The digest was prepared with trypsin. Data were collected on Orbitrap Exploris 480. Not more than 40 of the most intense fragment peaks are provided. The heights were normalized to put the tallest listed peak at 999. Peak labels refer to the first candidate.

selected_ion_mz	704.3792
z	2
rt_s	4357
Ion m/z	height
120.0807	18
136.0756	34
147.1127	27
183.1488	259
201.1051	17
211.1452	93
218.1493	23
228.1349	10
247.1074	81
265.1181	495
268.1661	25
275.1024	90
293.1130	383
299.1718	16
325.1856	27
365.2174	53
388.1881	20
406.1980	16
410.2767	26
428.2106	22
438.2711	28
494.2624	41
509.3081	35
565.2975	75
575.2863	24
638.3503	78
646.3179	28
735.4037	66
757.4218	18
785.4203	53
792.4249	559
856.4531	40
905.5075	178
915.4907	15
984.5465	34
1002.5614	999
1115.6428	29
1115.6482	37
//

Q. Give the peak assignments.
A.
147.1127  y1
218.1493  y2
365.2174  y3
494.2624  y4
565.2975  y5
735.4037  y7
792.4249  y8
905.5075  y9
1002.5614  y10
1115.6482  y11
293.1130  b2
406.1980  b3
984.5465  y10-H2O
275.1024  b2-H2O
388.1881  b3-H2O
265.1181  a2
183.1488  LP-CO internal
211.1452  LP internal
228.1349  IGG internal
268.1661  PIG internal
299.1718  GGLA internal
325.1856  PIGG internal
438.2711  PIGGL internal
509.3081  PIGGLA internal
120.0807  F immonium
136.0756  Y immonium

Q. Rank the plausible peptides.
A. EYLPIGGLAEFAK
Confidence: high
Runners-up: n/a

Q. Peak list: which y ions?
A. y1, y2, y3, y4, y5, y7, y8, y9, y10 and y11.